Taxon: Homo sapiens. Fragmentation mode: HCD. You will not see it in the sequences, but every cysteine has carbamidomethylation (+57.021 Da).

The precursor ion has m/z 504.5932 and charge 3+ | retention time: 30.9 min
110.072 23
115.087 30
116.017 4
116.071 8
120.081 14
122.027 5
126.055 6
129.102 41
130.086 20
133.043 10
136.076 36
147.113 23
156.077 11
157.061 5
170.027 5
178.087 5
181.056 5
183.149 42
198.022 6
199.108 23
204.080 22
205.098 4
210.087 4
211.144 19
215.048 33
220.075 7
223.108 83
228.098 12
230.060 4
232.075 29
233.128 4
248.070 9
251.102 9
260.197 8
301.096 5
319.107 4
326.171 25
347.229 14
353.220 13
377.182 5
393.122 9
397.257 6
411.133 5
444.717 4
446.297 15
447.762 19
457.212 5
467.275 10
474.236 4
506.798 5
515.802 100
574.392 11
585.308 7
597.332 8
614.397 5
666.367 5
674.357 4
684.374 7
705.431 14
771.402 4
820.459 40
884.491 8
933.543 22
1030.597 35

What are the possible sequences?
ACSYPLDMKVSLK - 0.99

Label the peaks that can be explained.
[(147.11, "y1+"), (260.20, "y2+"), (347.23, "y3+"), (446.30, "y4+"), (574.39, "y5+"), (705.43, "y6+"), (353.22, "y6++"), (820.46, "y7+"), (933.54, "y8+"), (467.28, "y8++"), (1030.60, "y9+"), (515.80, "y9++"), (597.33, "y10++"), (232.08, "b2+"), (319.11, "b3+"), (129.10, "y1-H2O+"), (130.09, "y1-NH3+"), (506.80, "y9-H2O++"), (301.10, "b3-H2O+"), (204.08, "a2+"), (183.15, "int PL-CO"), (211.14, "int PL"), (220.08, "int CS-CO"), (223.11, "int SY-CO"), (230.06, "int CS-H2O"), (248.07, "int CS"), (251.10, "int SY"), (326.17, "int PLD"), (393.12, "int CSY-H2O"), (411.13, "int CSY"), (457.21, "int PLDM"), (474.24, "int DMKV"), (585.31, "int PLDMK"), (684.37, "int PLDMKV"), (133.04, "imm C(cam)"), (136.08, "imm Y")]